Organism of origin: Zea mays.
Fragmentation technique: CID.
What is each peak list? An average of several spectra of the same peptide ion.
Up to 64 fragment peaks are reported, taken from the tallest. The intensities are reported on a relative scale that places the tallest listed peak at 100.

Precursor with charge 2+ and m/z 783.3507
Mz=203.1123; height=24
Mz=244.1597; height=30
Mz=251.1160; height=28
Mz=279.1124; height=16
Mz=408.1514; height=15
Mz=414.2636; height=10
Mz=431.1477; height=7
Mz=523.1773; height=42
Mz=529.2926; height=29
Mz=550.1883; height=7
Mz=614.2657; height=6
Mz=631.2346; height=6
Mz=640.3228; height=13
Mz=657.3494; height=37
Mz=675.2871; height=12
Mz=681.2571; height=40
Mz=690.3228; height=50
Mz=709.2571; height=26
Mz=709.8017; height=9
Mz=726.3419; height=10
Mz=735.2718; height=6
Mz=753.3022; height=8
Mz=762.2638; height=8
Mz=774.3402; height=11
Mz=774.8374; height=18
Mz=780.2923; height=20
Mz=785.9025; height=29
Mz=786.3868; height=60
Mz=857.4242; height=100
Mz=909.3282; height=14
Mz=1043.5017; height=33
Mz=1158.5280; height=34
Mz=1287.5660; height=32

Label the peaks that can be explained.
ion	m/z
y2	244.1597
a2	251.1160
b2	279.1124
b3	408.1514
y4	414.2636
int(EDW)	431.1477
b4	523.1773
y5	529.2926
y6-NH3	640.3228
y6	657.3494
a5	681.2571
b5	709.2571
y12++	709.8017
precursor-H2O++	774.3402
precursor-NH3++	774.8374
b6	780.2923
y7	786.3868
y8	857.4242
b7	909.3282
y9	1043.5017
y10	1158.5280
y11	1287.5660

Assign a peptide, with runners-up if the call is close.
FMEDWAEQN(+0.98)GIPK [confident]

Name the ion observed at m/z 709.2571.
m/z 709.2571 represents b5, namely the first 5 residues (FMEDW), charge 1+.